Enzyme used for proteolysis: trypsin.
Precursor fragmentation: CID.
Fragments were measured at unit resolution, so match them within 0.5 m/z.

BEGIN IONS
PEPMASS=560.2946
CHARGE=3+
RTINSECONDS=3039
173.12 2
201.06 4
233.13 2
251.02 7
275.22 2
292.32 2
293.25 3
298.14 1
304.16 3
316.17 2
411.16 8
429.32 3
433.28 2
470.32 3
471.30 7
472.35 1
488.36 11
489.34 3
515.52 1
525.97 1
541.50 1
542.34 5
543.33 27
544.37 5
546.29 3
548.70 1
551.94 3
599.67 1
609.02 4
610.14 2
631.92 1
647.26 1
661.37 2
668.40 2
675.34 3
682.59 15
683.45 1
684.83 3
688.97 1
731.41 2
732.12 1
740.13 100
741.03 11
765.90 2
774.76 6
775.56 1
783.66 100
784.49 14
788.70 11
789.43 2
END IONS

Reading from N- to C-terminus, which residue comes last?
Arginine (R)

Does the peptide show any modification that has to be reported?
The answer is no.

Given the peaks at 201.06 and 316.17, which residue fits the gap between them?
Peak-to-peak difference 115.11; matches aspartate (D), residue mass 115.03.

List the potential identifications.
ISDFNSILKDIEER [0.99]

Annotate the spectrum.
304.16 y2; 546.29 y4; 551.94 y9(2+); 609.02 y10(2+); 682.59 y11(2+); 740.13 y12(2+); 783.66 y13(2+); 201.06 b2; 316.17 b3

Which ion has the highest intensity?
The m/z 783.66 peak is y13(2+), meaning the last 13 residues (SDFNSILKDIEER), charge 2+.

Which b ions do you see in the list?
b2 and b3.

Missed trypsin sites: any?
1 missed, following K9.

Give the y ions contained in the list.
y2, y4, y9, y10, y11, y12 and y13.